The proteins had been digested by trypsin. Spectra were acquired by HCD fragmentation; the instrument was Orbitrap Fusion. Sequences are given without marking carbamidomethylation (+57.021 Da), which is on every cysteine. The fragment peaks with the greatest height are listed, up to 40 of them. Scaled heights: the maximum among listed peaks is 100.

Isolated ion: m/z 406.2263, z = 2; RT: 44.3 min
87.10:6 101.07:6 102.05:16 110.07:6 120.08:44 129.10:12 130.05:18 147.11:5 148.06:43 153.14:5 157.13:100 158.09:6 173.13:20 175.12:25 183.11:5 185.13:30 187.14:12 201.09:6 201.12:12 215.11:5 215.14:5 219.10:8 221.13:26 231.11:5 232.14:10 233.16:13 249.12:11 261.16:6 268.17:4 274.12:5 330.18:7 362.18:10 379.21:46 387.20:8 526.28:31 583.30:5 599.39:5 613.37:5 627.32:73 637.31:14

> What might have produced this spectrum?
ALTFFGR
How sure: very strong
Could also be: n/a

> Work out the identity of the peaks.
175.12 [y1 +R], 232.14 [y2 +G], 379.21 [y3 +F], 526.28 [y4 +F], 627.32 [y5 +T], 185.13 [b2 +AL], 158.09 [y1-17], 215.11 [y2-17], 362.18 [y3-17], 268.17 [b3-18], 157.13 [a2], 187.14 [int. LT-28], 215.14 [int. LT], 221.13 [int. TF-28], 231.11 [int. TF-18], 249.12 [int. TF], 120.08 [immonium F]

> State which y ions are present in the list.
y1, y2, y3, y4 and y5.

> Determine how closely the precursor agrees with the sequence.
Compared with the calculated m/z (406.2267), the error amounts to -1.0 ppm.

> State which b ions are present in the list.
b2.

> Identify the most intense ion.
The ion a2 accounts for m/z 157.13: the first 2 residues (AL), charge 1+, minus CO.